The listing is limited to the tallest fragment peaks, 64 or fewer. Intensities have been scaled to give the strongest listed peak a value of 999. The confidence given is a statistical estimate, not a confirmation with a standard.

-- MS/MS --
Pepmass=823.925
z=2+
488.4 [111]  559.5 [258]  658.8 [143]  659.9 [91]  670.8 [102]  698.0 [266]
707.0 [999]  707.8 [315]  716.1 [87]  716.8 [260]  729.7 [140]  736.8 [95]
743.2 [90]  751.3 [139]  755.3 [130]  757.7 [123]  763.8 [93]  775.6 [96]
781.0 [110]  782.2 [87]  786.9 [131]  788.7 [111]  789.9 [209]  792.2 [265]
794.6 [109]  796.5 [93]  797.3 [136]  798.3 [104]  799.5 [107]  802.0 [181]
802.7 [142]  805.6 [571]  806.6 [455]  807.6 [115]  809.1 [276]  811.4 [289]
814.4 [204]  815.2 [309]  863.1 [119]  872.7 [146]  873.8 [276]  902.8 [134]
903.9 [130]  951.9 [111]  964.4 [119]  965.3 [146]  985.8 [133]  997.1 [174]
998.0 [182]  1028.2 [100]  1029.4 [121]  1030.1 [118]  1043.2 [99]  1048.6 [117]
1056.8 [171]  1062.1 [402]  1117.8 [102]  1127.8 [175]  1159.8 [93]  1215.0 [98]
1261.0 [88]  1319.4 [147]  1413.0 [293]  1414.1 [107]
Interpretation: SM[+15.9949]PTSAALDVVANNLK
Confidence in the match: secure
PTMs: oxidation on M2
Formula: C69H119N19O25S
Theoretical neutral mass: 1645.8345 Da
Backbone bonds with an ion: 9 of 15
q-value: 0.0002
Measured neutral mass: 1645.835 Da
Ion assignments: y4 488.4, y5 559.5, y14^2 707.0, y7 757.7, b8 775.6, p-H2O^2 815.2, y8 872.7, y9 985.8, y10 1056.8, y11 1127.8, b12 1159.8, y12 1215.0, y14 1413.0, y14 M+1 1414.1

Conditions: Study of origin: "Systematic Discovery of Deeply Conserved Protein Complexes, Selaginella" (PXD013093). Origin (species): Selaginella moellendorffii. Protein cleavage by trypsin. The spectra were recorded on Orbitrap Fusion Lumos. Fragments were measured at unit resolution, so match them within 0.5 m/z.